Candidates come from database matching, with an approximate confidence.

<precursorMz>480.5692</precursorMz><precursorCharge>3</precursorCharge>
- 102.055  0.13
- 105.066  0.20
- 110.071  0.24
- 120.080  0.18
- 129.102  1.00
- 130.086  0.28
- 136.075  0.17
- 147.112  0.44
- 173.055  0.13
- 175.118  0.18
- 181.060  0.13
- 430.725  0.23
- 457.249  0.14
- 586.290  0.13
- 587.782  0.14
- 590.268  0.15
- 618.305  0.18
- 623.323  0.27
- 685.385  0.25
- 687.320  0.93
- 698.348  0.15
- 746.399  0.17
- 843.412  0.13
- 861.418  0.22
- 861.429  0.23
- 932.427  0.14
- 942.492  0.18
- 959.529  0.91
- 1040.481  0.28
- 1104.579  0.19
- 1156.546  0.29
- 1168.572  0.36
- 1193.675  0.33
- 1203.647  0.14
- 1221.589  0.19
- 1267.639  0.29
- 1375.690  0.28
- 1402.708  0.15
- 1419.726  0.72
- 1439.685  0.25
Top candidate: GDVKDKFEAM(ox)QR
Reliability: 90%
Modifications: oxidation on M10
Formula: C60H98N18O21S
Precursor error: -1.2 ppm
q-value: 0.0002
From protein: Nexilin (NEXN, Q0ZGT2)
Organism: Homo sapiens
Identified fragments: [(175.118, "y(1)"), (1040.481, "y(8)"), (1168.572, "y(9)"), (1267.639, "y(10)"), (173.055, "b(2)"), (457.249, "y(4)-CH4SO"), (586.290, "y(5)-CH4SO"), (1104.579, "y(9)-CH4SO"), (1203.647, "y(10)-CH4SO"), (1439.685, "precursor"), (102.055, "imm E"), (120.080, "imm F")]

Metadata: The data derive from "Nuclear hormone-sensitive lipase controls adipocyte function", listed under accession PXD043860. Sample species: Homo sapiens. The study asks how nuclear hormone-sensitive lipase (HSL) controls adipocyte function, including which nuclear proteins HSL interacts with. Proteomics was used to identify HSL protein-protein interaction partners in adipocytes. Proteins were subjected to digestion with trypsin. Recorded on Q Exactive. The peak lists were processed by MaxQuant, which moves fragments of known charge to their 1+ m/z.